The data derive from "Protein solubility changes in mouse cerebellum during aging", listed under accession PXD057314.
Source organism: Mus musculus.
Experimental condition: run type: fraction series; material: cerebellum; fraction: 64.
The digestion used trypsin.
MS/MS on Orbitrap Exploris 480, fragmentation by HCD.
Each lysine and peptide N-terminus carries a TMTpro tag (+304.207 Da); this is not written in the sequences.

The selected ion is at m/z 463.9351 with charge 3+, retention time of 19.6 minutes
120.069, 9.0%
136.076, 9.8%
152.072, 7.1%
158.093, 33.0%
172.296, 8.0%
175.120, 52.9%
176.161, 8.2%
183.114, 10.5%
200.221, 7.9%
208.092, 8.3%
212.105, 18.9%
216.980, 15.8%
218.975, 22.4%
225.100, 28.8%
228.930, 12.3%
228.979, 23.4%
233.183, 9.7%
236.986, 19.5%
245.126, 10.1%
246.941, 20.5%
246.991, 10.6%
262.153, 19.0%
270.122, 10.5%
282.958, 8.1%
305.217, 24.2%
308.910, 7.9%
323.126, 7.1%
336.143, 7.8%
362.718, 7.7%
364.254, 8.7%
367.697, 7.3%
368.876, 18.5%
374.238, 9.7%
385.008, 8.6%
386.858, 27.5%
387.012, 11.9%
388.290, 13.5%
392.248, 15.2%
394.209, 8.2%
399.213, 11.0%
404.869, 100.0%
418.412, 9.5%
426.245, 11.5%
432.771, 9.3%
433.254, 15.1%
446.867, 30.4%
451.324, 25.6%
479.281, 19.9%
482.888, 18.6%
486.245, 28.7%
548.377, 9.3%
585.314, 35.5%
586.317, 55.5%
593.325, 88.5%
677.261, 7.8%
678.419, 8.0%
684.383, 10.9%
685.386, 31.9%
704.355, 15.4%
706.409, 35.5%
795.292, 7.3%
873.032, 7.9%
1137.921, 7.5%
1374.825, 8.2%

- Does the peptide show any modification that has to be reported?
  No, none to report.

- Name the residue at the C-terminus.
  R, arginine.

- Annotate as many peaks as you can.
  m/z 158.09: y1-17
m/z 175.12: y1
m/z 245.13: y2-17
m/z 262.15: y2
m/z 305.22: tag ion
m/z 364.25: a1
m/z 392.25: b1
m/z 399.21: y3
m/z 479.28: b2
m/z 486.25: y4
m/z 585.31: y5
m/z 593.33: b3
m/z 678.42: a4
m/z 684.38: y6
m/z 706.41: b4

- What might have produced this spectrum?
  SSNLVVSHSR (confidence 99%)

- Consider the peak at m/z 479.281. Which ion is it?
  m/z 479.281 is due to b2, that is, the first 2 residues (SS), charge 1+.